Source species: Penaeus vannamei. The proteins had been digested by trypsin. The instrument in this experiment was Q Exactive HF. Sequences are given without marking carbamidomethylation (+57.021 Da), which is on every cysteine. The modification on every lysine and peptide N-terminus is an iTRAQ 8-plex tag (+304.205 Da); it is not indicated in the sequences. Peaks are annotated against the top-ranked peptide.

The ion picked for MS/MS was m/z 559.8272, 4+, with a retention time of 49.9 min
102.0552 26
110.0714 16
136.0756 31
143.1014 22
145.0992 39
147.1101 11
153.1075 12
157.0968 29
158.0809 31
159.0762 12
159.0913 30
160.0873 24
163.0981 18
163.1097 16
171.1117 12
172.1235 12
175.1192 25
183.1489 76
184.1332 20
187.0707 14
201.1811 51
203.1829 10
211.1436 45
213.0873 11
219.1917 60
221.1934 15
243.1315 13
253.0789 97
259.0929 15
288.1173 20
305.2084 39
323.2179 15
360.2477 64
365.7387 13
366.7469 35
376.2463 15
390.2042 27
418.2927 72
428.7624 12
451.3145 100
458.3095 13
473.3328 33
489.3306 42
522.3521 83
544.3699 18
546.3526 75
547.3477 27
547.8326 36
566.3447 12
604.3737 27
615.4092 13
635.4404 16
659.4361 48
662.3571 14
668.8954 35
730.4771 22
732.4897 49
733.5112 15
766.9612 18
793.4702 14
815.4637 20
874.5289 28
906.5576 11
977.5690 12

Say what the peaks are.
451.3145 y1 +K; 522.3521 y2 +A; 635.4404 y3 +I; 732.4897 y4 +P; 366.7469 y4^2+; 418.2927 b1 +I; 489.3306 b2 +A; 546.3526 b3 +G; 659.4361 b4 +L; 730.4771 b5 +A; 874.5289 b7 +SG; 288.1173 internal ETG; 102.0552 immonium E; 305.2084 whole tag

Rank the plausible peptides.
IAGLASGLETGETPIAK
Posterior probability: 0.99

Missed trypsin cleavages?
None.